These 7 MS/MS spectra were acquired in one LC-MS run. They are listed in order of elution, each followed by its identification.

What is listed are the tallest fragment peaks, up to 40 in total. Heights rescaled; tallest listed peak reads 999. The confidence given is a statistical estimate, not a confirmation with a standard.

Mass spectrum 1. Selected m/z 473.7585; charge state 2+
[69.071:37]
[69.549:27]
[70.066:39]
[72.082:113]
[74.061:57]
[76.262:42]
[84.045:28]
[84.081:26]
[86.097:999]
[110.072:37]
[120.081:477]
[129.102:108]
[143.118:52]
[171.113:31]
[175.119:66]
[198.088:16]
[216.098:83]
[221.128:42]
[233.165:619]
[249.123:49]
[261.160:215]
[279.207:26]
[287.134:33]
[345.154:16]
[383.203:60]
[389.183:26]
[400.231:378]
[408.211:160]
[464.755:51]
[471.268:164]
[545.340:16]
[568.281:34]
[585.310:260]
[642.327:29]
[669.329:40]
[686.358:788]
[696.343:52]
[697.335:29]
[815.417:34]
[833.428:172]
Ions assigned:
175.119  y1
400.231  y4
471.268  y5
585.310  y6
686.358  y7
833.428  y8
261.160  b2
383.203  y4-NH3
568.281  y6-NH3
669.329  y7-NH3
815.417  y8-H2O
408.211  y8-H2O^2
233.165  a2
464.755  precursor-H2O^2
198.088  int. TN-H2O
216.098  int. TN
221.128  int. FT-CO
249.123  int. FT
287.134  int. TNA
70.066  imm P
74.061  imm T
86.097  imm L/I
120.081  imm F
First choice: IFTNAPAGR - confident, 99%
PTMs: none; Bonds covered: 6 of 8; Species: Paracoccus denitrificans

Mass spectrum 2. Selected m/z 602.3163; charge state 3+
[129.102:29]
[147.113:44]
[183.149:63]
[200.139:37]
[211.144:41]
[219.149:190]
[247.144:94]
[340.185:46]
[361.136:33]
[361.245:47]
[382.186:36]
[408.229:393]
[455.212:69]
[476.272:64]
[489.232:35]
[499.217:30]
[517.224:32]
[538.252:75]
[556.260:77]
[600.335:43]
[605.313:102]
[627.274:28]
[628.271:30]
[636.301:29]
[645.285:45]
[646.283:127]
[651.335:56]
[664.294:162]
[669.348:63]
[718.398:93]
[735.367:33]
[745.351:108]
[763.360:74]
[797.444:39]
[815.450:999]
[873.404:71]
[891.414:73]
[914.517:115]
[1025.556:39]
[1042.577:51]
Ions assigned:
147.113  y1
361.245  y3
476.272  y4
605.313  y5
718.398  y6
815.450  y7
408.229  y7^2
914.517  y8
1042.577  y9
247.144  b2
664.294  b7
763.360  b8
891.414  b9
129.102  y1-H2O
797.444  y7-H2O
1025.556  y9-NH3
646.283  b7-H2O
745.351  b8-H2O
873.404  b9-H2O
219.149  a2
636.301  a7
735.367  a8
183.149  int. PL-CO
211.144  int. PL
340.185  int. PLE
361.136  int. TGSD
455.212  int. PLED
556.260  int. PLEDT
669.348  int. PLEDTI
First choice: VFTGSDGVQVPLEDTIK - confident, 99%
PTMs: none; Bonds covered: 10 of 16; Species: Paracoccus denitrificans

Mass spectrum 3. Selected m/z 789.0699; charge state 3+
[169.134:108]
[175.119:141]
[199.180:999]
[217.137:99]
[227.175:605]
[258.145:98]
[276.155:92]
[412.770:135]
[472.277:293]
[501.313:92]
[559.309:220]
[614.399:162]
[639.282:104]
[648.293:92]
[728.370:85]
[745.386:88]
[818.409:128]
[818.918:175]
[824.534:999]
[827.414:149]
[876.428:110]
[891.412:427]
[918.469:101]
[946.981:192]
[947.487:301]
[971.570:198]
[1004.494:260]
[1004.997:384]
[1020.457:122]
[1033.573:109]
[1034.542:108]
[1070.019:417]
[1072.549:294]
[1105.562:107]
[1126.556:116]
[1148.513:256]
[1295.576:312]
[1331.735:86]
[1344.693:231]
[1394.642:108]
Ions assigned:
175.119  y1
501.313  y4
614.399  y5
824.534  y7
412.770  y7^2
971.570  y8
1295.576  b13
648.293  b13^2
1394.642  b14
1148.513  b12-H2O
639.282  b13-H2O^2
First choice: ALTGQAHGPDMSEVM[Oxidation]PLLQVVR - fairly confident, 90%
PTMs: oxidation on M15; Bonds covered: 6 of 21; Species: Paracoccus denitrificans
Looks chimeric with: LLMNGSLYQGSKPVMWSPVEK (3+), giving b2 227.175, y2 276.155, y4 472.277, y5 559.309, y6 745.386, y7 876.428, y9 1072.549, y12 1344.693

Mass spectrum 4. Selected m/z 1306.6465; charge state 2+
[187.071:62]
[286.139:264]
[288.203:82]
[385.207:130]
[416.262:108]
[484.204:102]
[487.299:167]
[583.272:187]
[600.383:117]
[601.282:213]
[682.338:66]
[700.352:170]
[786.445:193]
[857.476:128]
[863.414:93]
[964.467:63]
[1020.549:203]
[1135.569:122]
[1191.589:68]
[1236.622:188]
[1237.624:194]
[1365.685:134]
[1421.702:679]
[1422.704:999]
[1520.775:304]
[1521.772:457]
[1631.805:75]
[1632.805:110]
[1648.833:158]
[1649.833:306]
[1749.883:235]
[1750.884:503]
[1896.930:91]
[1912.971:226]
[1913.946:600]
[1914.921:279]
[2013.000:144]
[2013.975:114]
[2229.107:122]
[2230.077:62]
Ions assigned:
288.203  y2
416.262  y3
487.299  y4
600.383  y5
786.445  y7
857.476  y8
1020.549  y9
1135.569  y10
1236.622  y11
1421.702  y13
1520.775  y14
1648.833  y15
1749.883  y16
187.071  b2
286.139  b3
385.207  b4
601.282  b6
700.352  b7
863.414  b8
964.467  b9
1191.589  b11
1631.805  y15-NH3
583.272  b6-H2O
682.338  b7-H2O
1237.624  y11 M+1
1422.704  y13 M+1
1521.772  y14 M+1
1632.805  y15-NH3 M+1
1649.833  y15 M+1
First choice: GEVVSEVYTQVGQTDYAGEIAQIR - confident, 99%
PTMs: none; Bonds covered: 18 of 23; Species: Paracoccus denitrificans

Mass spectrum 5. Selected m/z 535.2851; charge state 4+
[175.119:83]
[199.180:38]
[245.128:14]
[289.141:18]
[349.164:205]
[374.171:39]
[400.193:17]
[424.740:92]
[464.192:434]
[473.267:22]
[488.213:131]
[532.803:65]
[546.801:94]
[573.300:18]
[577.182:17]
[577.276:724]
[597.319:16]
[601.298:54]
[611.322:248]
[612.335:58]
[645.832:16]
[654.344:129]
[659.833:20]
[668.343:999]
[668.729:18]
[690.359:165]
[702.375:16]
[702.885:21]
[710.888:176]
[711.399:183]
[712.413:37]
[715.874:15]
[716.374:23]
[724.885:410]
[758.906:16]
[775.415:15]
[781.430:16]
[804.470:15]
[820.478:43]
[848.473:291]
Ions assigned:
175.119  y1
349.164  y3
464.192  y4
577.276  y5
289.141  y5^2
690.359  y6
645.832  y11^2
400.193  b4
848.473  b8
424.740  b8^2
473.267  b9^2
546.801  b10^2
611.322  b11^2
668.343  b12^2
724.885  b13^2
781.430  b14^2
597.319  b16^3
659.833  b12-NH3^2
715.874  b13-H2O^2
716.374  b13-NH3^2
820.478  a8
245.128  int. PF
374.171  int. PFE
488.213  int. PFEN
601.298  int. PFENL
First choice: RGGEIVVHPFENLLIDCAR - fairly confident, 90%
Species: Paracoccus denitrificans

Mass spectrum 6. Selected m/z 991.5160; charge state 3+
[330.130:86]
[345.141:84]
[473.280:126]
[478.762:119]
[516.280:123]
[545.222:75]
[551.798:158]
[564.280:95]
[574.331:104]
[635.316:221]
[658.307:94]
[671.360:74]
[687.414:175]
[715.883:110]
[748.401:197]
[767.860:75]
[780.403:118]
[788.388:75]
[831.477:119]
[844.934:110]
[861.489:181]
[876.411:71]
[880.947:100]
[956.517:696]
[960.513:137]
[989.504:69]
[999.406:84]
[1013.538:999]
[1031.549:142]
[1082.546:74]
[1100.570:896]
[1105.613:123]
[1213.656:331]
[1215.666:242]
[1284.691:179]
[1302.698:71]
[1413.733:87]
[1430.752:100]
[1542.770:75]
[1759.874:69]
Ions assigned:
473.280  y4
574.331  y5
687.414  y6
956.517  y9
478.762  y9^2
1013.538  y10
1100.570  y11
1213.656  y12
1284.691  y13
1413.733  y14
1542.770  y15
831.477  b8
960.513  b9
1031.549  b10
516.280  b10^2
551.798  b11^2
1215.666  b12
1302.698  b13
1430.752  b15
715.883  b15^2
780.403  b16^2
844.934  b17^2
1759.874  b18
1082.546  y11-H2O
671.360  b14-H2O^2
330.130  int. AEE
345.141  int. SGAE
First choice: LLPHAEAVEAALSGAEEALSGPGDLTGQLR - confident, 99%
PTMs: none; Bonds covered: 16 of 29; Species: Paracoccus denitrificans

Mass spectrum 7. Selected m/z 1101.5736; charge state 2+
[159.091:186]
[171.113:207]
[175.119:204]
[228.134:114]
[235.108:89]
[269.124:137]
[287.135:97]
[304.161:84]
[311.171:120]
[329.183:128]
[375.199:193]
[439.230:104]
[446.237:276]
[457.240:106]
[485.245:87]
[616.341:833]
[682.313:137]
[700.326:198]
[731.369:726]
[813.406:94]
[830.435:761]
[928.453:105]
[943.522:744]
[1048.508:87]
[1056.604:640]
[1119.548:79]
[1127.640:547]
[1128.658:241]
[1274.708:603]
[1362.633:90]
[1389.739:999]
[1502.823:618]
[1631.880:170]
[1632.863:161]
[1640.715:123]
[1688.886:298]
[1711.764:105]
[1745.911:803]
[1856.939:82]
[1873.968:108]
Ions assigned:
175.119  y1
304.161  y2
375.199  y3
446.237  y4
616.341  y6
731.369  y7
830.435  y8
943.522  y9
1056.604  y10
1127.640  y11
1274.708  y12
1389.739  y13
1502.823  y14
1688.886  y16
1745.911  y17
1873.968  y18
171.113  b2
228.134  b3
329.183  b4
457.240  b5
700.326  b8
813.406  b9
287.135  y2-NH3
1856.939  y18-NH3
311.171  b4-H2O
439.230  b5-H2O
682.313  b8-H2O
First choice: AVGTQGGEIDFALLVDGLAAER - confident, 99%
PTMs: none; Bonds covered: 18 of 21; Species: Paracoccus denitrificans

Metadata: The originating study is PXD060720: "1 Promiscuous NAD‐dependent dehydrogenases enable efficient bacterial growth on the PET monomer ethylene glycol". Organism: Paracoccus denitrificans SD1. Sample conditions: material: cells. The protease here was trypsin. The measurements used Orbitrap Exploris 480 as the mass spectrometer and HCD for fragmentation.